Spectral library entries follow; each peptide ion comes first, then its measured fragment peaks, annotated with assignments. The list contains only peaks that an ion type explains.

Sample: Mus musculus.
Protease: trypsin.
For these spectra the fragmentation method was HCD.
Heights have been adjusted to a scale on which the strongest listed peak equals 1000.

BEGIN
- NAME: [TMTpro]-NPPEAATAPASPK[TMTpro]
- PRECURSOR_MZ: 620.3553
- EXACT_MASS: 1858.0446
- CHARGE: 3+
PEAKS
141.10 : 185 = AP-CO internal
169.10 : 234 = AP internal
195.11 : 22 = PP internal
256.13 : 235 = PAS internal
274.69 : 133 = y2++
298.14 : 26 = PEA internal
305.21 : 27 = whole tag
309.20 : 50 = y3-H2O++
318.21 : 82 = y3++
324.16 : 80 = PPE internal
327.17 : 24 = APAS internal
393.25 : 42 = y5-H2O++
395.19 : 80 = PPEA internal
402.25 : 198 = y5++
419.26 : 717 = b1
437.77 : 28 = y6++
451.32 : 171 = y1
466.23 : 35 = PPEAA internal
516.31 : 96 = b2
548.37 : 943 = y2
567.28 : 30 = PPEAAT internal
617.40 : 44 = y3-H2O
635.41 : 347 = y3
706.44 : 148 = y4
742.41 : 496 = b4
785.49 : 49 = y5-H2O
803.49 : 1000 = y5
813.44 : 221 = b5
874.53 : 54 = y6
884.48 : 162 = b6
967.52 : 116 = b7-H2O
975.58 : 21 = y7
985.53 : 147 = b7
1028.57 : 35 = a8
1038.56 : 129 = b8-H2O
1056.57 : 311 = b8
END
Assignment confidence: firm

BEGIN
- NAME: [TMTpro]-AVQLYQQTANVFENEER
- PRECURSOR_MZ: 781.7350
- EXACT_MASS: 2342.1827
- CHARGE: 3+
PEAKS
120.08 : 223 = imm. F
136.08 : 1000 = imm. Y
175.12 : 304 = y1
305.21 : 244 = whole tag
376.25 : 132 = b1
475.32 : 215 = b2
547.25 : 122 = y4
603.38 : 728 = b3
716.46 : 761 = b4
823.36 : 397 = y6
879.53 : 352 = b5
922.43 : 154 = y7
1007.58 : 154 = b6
1036.47 : 248 = y8
1107.50 : 209 = y9
1208.55 : 195 = y10
1336.61 : 114 = y11
1337.61 : 125 = y11 13C
END
Assignment confidence: firm